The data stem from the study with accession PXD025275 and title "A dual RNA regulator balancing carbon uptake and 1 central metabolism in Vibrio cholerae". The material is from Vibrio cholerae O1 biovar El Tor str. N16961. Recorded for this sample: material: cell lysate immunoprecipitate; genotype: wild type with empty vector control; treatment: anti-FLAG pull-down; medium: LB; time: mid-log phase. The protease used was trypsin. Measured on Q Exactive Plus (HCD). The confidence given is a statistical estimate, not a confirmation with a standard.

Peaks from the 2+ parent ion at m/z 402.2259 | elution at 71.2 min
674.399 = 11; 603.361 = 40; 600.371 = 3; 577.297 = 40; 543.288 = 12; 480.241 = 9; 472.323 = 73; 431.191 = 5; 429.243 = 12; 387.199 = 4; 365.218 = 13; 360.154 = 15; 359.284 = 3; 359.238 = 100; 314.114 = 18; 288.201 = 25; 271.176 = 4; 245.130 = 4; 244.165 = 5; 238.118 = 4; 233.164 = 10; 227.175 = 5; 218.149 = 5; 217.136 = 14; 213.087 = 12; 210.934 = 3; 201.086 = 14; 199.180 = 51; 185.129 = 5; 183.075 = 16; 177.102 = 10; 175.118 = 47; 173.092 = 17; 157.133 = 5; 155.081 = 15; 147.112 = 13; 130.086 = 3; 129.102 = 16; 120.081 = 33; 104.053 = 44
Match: EAMLALR, confident
Modifications: none
Molecular formula: C34H62N10O10S
Theoretical neutral mass: 802.4371 Da
Intensity explained: 59%
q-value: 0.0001
Source protein: Protein TonB (VC_1544, Q9KRU0)
Protein's organism: Vibrio cholerae
Observed mass: 802.437 Da
What each peak is: Imm-M 104.053 | int(LA-28) 157.133 | a2 173.092 | y1 175.118 | b2-18 183.075 | int(LA) 185.129 | b2 201.086 | int(ML-28) 217.136 | int(ML) 245.130 | y2-17 271.176 | y2 288.201 | b3-18 314.114 | y3 359.238 | y4 472.323 | y5 603.361 | y6 674.399